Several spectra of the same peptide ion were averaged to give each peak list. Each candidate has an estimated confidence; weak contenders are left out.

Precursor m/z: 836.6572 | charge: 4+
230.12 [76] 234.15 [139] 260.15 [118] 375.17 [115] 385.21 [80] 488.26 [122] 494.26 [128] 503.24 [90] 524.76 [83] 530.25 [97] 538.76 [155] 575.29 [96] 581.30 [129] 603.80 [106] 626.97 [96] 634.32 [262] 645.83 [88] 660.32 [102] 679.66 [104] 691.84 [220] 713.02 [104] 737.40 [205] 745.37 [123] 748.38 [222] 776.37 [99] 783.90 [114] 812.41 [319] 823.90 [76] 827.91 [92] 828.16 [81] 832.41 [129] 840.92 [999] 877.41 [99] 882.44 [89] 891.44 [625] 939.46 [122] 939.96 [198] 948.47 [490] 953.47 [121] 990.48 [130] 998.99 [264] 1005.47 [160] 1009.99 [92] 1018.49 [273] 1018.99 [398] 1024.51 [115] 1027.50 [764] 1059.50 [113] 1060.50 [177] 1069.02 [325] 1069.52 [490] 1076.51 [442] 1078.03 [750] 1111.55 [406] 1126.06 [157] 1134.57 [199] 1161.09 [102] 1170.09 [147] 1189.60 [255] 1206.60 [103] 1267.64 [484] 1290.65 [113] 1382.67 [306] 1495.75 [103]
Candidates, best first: {"MKDLSSNTQALTGTNTGGAIDGVSATDRSPYSK": "confident"}
Share of listed intensity explained: 89%
Backbone bonds with an ion: 26 of 32
Labelled peaks: int(TQ) (230.12), y2+ (234.15), b2+ (260.15), b3+ (375.17), int(IDGV) (385.21), b4+ (488.26), y4+ (494.26), b9++ (503.24), b10-NH3++ (530.25), b10++ (538.76), b5+ (575.29), y5+ (581.30), y12++ (634.32), b12++ (645.83), y13++ (691.84), y6+ (737.40), y14++ (748.38), b7+ (776.37), y15++ (783.90), y16++ (812.41), b16-NH3++ (823.90), b16++ (832.41), y17++ (840.92), b8+ (877.41), y18-H2O++ (882.44), y18++ (891.44), y19-H2O++ (939.46), y19-NH3++ (939.96), y19++ (948.47), y8+ (953.47), y20++ (998.99), b9+ (1005.47), y21-H2O++ (1018.49), y21-NH3++ (1018.99), y9+ (1024.51), y21++ (1027.50), y22-H2O++ (1069.02), y22-NH3++ (1069.52), b10+ (1076.51), y22++ (1078.03), y10+ (1111.55), y23-NH3++ (1126.06), y23++ (1134.57), y24-H2O++ (1161.09), y24++ (1170.09), b11+ (1189.60), y12+ (1267.64), b12+ (1290.65), y13+ (1382.67), y14+ (1495.75)

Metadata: Species of origin: Escherichia coli. Fragmentation was carried out by HCD.